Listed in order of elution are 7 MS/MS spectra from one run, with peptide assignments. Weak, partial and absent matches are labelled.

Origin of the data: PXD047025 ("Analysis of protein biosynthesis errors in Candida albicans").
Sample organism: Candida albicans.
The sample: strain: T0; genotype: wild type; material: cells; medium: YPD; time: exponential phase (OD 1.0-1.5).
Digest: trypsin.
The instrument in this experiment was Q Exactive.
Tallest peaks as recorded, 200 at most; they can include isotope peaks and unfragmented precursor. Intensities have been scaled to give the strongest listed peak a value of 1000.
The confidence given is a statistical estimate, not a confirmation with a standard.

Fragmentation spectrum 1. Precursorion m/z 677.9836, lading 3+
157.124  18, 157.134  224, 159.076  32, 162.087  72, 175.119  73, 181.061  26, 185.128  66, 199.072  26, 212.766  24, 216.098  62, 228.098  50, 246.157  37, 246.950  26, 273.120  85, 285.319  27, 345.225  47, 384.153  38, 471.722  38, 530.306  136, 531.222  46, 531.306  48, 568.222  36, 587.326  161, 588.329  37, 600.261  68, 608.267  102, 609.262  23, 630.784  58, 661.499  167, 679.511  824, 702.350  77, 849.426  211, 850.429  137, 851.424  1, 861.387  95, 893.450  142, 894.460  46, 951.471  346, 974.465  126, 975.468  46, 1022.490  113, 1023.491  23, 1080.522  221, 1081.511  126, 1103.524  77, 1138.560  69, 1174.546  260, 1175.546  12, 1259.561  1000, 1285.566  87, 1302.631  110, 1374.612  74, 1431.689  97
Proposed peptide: AIGSGSEGAQAELNNEYH[+57.0215]K (doubtful) / AIGSGSEGAQAELNNE[+57.0215]YHK (doubtful)
What each peak is under the best match: 1174.546 -> y9; 157.134 -> a2; 974.465 -> y7; 1302.631 -> y10; 861.387 -> y6; 1285.566 -> y10-NH3; 1103.524 -> y8; 185.128 -> b2; 975.468 -> y7 M+1; 1175.546 -> y9 M+1

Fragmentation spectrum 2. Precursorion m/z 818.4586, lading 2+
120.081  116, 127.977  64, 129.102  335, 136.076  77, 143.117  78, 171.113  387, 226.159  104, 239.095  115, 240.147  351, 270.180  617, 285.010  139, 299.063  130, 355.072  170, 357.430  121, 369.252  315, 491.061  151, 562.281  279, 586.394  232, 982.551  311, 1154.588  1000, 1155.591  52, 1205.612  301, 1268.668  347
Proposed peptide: AVVVIGDSN[+0.9840]GHVGLGIK (leaning)
What each peak is: 1154.588 -> y12; 270.180 -> b3; 171.113 -> b2; 129.102 -> y1-H2O; 369.252 -> b4; 982.551 -> y10; 586.394 -> y6; 143.117 -> a2; 1155.591 -> y12 M+1

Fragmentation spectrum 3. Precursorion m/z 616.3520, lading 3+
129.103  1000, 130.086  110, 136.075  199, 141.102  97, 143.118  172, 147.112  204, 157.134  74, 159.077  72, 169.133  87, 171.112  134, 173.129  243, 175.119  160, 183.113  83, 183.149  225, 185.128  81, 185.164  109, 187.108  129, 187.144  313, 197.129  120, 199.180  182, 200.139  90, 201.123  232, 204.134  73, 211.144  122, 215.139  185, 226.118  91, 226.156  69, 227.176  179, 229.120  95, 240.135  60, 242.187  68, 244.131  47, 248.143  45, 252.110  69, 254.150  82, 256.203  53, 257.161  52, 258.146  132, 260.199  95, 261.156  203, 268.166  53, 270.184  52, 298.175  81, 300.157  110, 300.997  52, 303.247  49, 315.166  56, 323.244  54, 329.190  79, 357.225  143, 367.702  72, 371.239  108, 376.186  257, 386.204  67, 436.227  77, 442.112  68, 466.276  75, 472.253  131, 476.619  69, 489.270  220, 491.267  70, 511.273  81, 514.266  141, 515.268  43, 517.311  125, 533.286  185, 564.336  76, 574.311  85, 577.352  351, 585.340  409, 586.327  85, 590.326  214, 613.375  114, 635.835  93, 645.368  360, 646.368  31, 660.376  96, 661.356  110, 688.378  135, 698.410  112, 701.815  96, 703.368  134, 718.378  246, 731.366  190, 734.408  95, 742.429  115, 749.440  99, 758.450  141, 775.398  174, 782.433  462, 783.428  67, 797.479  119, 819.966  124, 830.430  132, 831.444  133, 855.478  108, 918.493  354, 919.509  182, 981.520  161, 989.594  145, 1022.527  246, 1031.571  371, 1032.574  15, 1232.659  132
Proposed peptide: LGLPIGQHISIGATID[+57.0215]GK (leaning)
What each peak is: 129.103 -> y1-H2O; 782.433 -> y15 2+; 585.340 -> b12-NH3 2+; 1031.571 -> y10; 918.493 -> y9; 376.186 -> y3; 718.378 -> y7; 489.270 -> y4; 590.326 -> y5; 147.112 -> y1; 533.286 -> internal PIGQH; 143.118 -> a2; 171.112 -> b2; 831.444 -> y8; 258.146 -> internal SIG; 187.108 -> y2-NH3; 130.086 -> y1-NH3; 661.356 -> y6; 204.134 -> y2; 240.135 -> internal SIG-H2O; 268.166 -> internal GLP; 256.203 -> a3; 646.368 -> internal PIGQHI; 1032.574 -> y10 M+1

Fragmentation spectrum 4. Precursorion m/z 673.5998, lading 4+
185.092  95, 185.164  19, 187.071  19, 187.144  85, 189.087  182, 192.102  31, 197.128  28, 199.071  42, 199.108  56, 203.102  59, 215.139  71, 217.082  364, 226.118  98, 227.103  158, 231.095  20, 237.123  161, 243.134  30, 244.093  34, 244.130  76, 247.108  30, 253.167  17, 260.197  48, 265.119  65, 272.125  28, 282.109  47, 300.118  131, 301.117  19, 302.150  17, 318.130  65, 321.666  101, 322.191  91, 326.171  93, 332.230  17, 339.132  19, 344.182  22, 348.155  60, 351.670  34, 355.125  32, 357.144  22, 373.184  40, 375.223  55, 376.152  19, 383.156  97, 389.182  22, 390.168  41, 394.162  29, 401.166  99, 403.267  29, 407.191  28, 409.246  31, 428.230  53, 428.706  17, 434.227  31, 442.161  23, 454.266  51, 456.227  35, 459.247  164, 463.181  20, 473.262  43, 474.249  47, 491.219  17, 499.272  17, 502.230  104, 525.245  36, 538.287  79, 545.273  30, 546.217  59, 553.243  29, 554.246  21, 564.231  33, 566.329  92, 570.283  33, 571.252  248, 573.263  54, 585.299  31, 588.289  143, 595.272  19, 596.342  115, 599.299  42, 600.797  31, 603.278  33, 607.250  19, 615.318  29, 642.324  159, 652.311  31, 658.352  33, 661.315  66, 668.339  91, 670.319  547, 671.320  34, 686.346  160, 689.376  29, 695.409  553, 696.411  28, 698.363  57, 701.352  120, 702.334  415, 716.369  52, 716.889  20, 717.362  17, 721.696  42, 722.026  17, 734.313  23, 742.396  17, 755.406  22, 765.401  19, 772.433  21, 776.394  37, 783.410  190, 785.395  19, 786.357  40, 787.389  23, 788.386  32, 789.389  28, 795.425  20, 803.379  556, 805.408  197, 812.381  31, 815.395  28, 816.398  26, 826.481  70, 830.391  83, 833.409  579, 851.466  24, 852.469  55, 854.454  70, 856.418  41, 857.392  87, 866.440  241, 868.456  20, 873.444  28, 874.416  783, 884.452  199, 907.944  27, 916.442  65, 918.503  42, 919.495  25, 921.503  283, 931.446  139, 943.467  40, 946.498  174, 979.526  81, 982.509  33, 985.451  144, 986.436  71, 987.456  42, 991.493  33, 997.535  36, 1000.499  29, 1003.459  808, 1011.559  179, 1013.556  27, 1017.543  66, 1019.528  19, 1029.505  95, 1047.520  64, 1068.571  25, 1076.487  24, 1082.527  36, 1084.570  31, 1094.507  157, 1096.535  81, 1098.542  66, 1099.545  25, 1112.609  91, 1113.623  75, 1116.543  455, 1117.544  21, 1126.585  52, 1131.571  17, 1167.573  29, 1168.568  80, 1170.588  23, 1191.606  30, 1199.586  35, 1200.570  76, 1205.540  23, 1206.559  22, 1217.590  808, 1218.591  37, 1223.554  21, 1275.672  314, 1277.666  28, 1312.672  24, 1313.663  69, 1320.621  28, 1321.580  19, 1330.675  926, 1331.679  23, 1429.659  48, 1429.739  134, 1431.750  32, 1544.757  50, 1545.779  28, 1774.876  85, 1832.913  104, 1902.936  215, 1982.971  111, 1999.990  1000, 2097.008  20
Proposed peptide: LREE[+57.0215]TFIANEGVYTGQFIYAGKK (doubtful) / LRE[+57.0215]ETFIANEGVYTGQFIYAGKK (doubtful) / [+57.0215]-LREETFIANEGVYTGQFIYAGKK (doubtful)
What each peak is under the best match: 833.409 -> b6; 1275.672 -> y11; 1011.559 -> y9; 946.498 -> b7; 686.346 -> b5; 566.329 -> y5; 668.339 -> b5-H2O; 1112.609 -> y10; 1200.570 -> b21-NH3 2+; 826.481 -> y7; 1017.543 -> b8; 918.503 -> a7; 658.352 -> a5; 1431.750 -> y13; 585.299 -> b4; 1000.499 -> b8-NH3; 403.267 -> y4; 873.444 -> y16 2+; 1131.571 -> b9; 253.167 -> b2-NH3; 332.230 -> y3

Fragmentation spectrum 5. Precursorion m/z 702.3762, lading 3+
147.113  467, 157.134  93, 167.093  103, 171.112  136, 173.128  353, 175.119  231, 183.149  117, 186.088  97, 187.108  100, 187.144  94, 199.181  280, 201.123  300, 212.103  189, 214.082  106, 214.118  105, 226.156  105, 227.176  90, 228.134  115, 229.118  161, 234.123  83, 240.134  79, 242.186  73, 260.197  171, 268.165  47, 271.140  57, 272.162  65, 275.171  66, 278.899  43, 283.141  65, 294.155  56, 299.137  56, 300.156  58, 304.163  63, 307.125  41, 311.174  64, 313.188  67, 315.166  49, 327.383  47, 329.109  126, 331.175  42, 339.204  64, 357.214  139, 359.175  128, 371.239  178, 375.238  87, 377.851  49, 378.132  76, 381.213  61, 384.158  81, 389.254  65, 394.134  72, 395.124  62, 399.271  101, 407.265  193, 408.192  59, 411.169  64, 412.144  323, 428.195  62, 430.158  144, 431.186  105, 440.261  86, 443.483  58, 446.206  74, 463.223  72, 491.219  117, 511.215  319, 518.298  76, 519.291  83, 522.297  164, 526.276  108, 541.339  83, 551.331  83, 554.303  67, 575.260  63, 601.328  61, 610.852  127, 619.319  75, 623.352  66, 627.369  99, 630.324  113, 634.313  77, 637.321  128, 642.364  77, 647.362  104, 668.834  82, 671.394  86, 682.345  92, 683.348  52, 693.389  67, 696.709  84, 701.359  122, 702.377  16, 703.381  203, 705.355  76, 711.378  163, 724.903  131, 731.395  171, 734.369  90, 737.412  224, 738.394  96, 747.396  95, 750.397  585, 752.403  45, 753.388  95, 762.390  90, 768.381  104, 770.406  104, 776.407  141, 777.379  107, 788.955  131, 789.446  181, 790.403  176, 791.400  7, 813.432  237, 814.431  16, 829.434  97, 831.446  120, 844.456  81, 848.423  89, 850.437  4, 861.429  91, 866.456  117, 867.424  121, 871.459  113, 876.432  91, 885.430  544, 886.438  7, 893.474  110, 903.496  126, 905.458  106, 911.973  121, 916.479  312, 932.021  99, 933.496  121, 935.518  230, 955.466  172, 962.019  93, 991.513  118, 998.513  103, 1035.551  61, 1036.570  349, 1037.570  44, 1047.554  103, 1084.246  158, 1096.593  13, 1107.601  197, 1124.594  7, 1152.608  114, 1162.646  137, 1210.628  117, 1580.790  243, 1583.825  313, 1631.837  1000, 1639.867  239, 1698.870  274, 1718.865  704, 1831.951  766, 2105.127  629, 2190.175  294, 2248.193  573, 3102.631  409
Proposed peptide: [+27.9949]-ANDTVKIDLATGKIDDFIK (fairly confident)
Bonds covered: 16 of 18
What each peak is: 2105.127 -> prec; 750.397 -> y6; 885.430 -> b8; 147.113 -> y1; 1036.570 -> y9; 412.144 -> b4-H2O; 511.215 -> b5-H2O; 1583.825 -> b15; 1698.870 -> b16; 935.518 -> y8; 1107.601 -> y10; 407.265 -> y3; 260.197 -> y2; 522.297 -> y4; 430.158 -> b4; 357.214 -> internal KID; 724.903 -> y13 2+; 788.955 -> y14 2+; 637.321 -> y5; 610.852 -> y11 2+; 329.109 -> b3; 867.424 -> b8-H2O; 526.276 -> b10-H2O 2+; 214.082 -> b2; 770.406 -> b7; 998.513 -> b9; 186.088 -> a2; 753.388 -> b7-NH3; 696.709 -> prec-NH3 3+; 378.132 -> internal DDF; 242.186 -> y2-H2O; 554.303 -> y10 2+; 389.254 -> y3-H2O; 300.156 -> internal DLA; 752.403 -> b7-H2O; 1037.570 -> y9 M+1; 702.377 -> prec 3+; 886.438 -> b8 M+1

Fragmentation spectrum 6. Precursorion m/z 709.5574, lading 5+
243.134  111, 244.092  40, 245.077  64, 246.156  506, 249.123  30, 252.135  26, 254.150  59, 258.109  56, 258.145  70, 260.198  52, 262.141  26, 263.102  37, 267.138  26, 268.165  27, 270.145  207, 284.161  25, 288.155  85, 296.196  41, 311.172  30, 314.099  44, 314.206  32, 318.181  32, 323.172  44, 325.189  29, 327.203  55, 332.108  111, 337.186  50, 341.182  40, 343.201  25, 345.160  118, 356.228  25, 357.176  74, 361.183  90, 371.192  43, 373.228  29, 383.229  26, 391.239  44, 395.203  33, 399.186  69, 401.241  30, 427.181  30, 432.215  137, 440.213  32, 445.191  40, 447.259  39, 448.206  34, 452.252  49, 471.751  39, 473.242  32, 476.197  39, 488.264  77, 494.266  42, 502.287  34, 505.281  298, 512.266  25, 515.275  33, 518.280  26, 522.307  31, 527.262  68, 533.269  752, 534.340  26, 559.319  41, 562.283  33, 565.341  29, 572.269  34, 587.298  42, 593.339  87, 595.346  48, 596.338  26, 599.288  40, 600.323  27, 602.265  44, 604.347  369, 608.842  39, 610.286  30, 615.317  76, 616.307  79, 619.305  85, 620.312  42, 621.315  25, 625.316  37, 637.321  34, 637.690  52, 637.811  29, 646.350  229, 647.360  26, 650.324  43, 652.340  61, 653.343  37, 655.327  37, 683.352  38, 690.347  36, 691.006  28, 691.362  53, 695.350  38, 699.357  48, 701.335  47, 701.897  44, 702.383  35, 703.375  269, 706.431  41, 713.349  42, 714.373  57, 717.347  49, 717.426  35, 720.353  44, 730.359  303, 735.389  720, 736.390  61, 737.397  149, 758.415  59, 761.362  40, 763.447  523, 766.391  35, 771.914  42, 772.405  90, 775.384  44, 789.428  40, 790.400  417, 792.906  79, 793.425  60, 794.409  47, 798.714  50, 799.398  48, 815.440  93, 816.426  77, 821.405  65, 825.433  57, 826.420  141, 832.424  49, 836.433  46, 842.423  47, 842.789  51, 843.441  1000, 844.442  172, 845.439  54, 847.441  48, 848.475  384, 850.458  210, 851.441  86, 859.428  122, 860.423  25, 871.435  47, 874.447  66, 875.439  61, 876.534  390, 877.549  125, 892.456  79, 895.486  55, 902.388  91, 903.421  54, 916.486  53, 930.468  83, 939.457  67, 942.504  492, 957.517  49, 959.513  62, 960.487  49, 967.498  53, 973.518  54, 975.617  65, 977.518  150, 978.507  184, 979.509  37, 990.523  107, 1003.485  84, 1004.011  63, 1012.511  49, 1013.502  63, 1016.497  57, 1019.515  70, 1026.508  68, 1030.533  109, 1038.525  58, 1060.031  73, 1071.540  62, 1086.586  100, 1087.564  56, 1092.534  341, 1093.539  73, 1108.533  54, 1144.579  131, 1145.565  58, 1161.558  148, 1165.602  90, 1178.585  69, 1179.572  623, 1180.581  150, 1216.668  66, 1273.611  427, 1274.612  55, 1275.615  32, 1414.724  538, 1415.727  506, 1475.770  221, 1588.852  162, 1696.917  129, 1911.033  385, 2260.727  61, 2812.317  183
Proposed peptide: VTSSLLESSSIEKIVEIDHHIGC[+57.0215]AM[+15.9949]SGLTADAR with an M+1 precursor (fairly confident)
Bonds covered: 10 of 32
From protein: Proteasome subunit alpha type (PUP2, Q59PZ1)
Residues: 54-86
Protein's organism: Candida albicans
What each peak is: 843.441 -> b16-NH3 2+; 533.269 -> y5; 246.156 -> y2; 790.400 -> y8; 703.375 -> y7; 646.350 -> y6; 270.145 -> b3-H2O; 432.215 -> y4; 1086.586 -> b11-H2O; 772.405 -> y8-H2O; 361.183 -> y3; 851.441 -> y23 3+; 288.155 -> b3; 488.264 -> b5; 357.176 -> b4-H2O; 258.145 -> internal SGL; 258.109 -> internal ADA; 1274.612 -> y13-CH4SO; 957.517 -> b18-NH3 2+; 296.196 -> internal SLL-H2O; 314.206 -> internal SLL; 1275.615 -> y13-CH4SO M+1; 401.241 -> internal SSLL; 267.138 -> y5 2+

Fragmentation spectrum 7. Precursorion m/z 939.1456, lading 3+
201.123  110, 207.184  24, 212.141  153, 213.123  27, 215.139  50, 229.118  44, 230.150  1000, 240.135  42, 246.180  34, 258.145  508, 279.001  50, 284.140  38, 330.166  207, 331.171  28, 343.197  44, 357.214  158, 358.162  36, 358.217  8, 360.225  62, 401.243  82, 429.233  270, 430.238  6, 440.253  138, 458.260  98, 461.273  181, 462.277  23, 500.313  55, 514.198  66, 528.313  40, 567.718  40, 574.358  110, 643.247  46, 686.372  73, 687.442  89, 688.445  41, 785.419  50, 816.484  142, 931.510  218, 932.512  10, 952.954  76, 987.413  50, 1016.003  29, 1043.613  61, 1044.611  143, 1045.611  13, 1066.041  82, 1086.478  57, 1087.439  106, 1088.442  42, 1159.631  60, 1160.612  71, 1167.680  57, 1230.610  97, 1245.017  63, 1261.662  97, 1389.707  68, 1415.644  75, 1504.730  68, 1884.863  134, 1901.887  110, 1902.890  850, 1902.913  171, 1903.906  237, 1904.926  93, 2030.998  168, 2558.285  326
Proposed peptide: [+57.0215]-SIVTLDVKPWDDETDLDELLTNVK (leaning)
What each peak is: 230.150 -> a2; 1902.890 -> y16; 258.145 -> b2; 2558.285 -> y22; 429.233 -> internal VTLD; 1903.906 -> y16 M+1; 931.510 -> y8; 330.166 -> internal TLD; 461.273 -> y4; 2030.998 -> y17; 357.214 -> b3; 816.484 -> y7; 440.253 -> b4-H2O; 201.123 -> internal VT; 574.358 -> y5; 458.260 -> b4; 687.442 -> y6; 686.372 -> b6; 1504.730 -> y13; 1389.707 -> y12; 360.225 -> y3; 1159.631 -> y10; 215.139 -> internal TL; 229.118 -> internal LD; 343.197 -> y3-NH3; 240.135 -> b2-H2O; 688.445 -> y6 M+1; 284.140 -> internal PW; 358.162 -> internal LDE; 246.180 -> y2; 1016.003 -> y17 2+; 331.171 -> internal TLD M+1; 462.277 -> y4 M+1; 932.512 -> y8 M+1; 358.217 -> b3 M+1; 430.238 -> internal VTLD M+1